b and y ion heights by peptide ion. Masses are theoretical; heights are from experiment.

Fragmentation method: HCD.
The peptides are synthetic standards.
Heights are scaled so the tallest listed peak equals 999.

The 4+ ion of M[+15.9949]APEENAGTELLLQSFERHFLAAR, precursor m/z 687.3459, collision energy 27
175.12 20 y1
219.08 277 b2
492.27 41 y12^3
617.33 39 y10^2
663.36 63 y17^3
681.36 207 y11^2
737.90 178 y12^2
794.44 114 y13^2
843.43 999 y22^3
850.98 86 y14^2
867.11 36 y23^3
915.50 128 y15^2
994.54 97 y17^2
1030.06 40 y18^2
1151.60 64 y20^2

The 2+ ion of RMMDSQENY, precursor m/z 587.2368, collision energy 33
182.08 409 y1
288.15 110 b2
296.12 211 y2
311.13 32 b5^2
375.16 11 b6^2
419.19 305 b3
439.68 48 b7^2
534.22 999 b4
621.25 558 b5
749.31 996 b6
878.35 891 b7
992.39 422 b8

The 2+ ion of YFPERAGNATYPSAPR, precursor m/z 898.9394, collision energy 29
175.12 274 y1
272.17 202 y2
311.14 164 b2
527.29 683 y5
630.83 999 y12^2
690.36 207 y6
693.34 183 b5
743.87 431 y14^2
791.40 229 y7
1033.51 214 y10
1104.54 629 y11
1270.59 390 b11
1454.67 189 b13
1525.71 368 b14

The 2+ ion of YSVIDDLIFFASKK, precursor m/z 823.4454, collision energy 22
147.11 160 y1
251.10 238 b2
275.21 52 y2
350.17 457 b3
362.24 220 y3
433.28 189 y4
463.26 221 b4
578.28 208 b5
580.35 275 y5
648.86 519 y11^2
693.31 206 b6
698.40 962 y12^2
727.41 608 y6
741.91 407 y13^2
806.39 188 b7
840.50 494 y7
953.58 260 y8
1066.55 66 b9
1068.61 421 y9
1183.64 999 y10
1213.61 75 b10
1284.65 59 b11
1296.72 603 y11
1395.79 120 y12
1499.78 44 b13

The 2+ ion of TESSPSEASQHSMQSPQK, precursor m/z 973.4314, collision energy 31
231.10 427 b2
372.22 568 y3
459.26 228 y4
587.31 159 y5
718.36 295 y6
771.35 999 y14^2
805.39 430 y7
814.87 408 y15^2
858.39 336 y16^2
942.45 270 y8
1070.50 220 y9
1157.54 423 y10
1228.57 323 y11
1541.70 294 y14

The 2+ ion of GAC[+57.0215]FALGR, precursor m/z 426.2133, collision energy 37
129.07 182 b2
175.12 266 y1
232.14 235 y2
289.10 162 b3
345.22 343 y3
362.18 23 y6^2
416.26 999 y4
563.33 909 y5
723.36 291 y6